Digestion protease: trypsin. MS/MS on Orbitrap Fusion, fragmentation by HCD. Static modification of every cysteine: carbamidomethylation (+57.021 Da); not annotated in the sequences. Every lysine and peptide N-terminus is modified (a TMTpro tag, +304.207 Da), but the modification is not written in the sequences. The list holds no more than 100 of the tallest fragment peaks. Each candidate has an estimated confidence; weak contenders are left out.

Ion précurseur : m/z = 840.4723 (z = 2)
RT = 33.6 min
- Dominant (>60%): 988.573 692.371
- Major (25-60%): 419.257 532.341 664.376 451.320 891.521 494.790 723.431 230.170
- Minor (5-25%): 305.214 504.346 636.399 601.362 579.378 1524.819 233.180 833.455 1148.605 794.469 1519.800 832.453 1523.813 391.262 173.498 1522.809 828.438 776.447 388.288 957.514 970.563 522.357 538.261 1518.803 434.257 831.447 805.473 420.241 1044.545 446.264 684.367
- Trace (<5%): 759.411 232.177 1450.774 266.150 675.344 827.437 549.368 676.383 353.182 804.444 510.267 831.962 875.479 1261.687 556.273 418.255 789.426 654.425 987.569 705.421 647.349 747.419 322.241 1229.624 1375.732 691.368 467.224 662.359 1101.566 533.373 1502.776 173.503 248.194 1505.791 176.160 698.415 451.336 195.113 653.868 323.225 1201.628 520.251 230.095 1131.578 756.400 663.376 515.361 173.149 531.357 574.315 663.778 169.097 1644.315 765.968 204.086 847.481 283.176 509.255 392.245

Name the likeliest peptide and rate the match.
NLCPPASGGAK (confidence 0.99)

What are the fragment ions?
{"y1": 451.32, "y2": 522.36, "y3": 579.38, "y4": 636.40, "y5": 723.43, "y6": 794.47, "y7": 891.52, "y7^2": 446.26, "y8": 988.57, "y8^2": 494.79, "y9": 1148.61, "y10": 1261.69, "b1": 419.26, "b2": 532.34, "b3": 692.37, "b4": 789.43, "b6": 957.51, "b7": 1044.55, "b8": 1101.57, "b10": 1229.62, "y5-18": 705.42, "y8-18": 970.56, "y9-17": 1131.58, "b3-17": 675.34, "a1": 391.26, "a2": 504.35, "a3": 664.38, "a10": 1201.63, "precursor-17^2": 831.96, "int PA": 169.10, "int PP": 195.11, "int PPA": 266.15, "int PPAS": 353.18, "int PPASGG": 467.22, "whole tag": 305.21}

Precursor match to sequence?
We calculate m/z 840.4734, so the error is -1.3 ppm.

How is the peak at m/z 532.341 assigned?
Ion b2 is the peak at m/z 532.341: the first 2 residues (NL), charge 1+.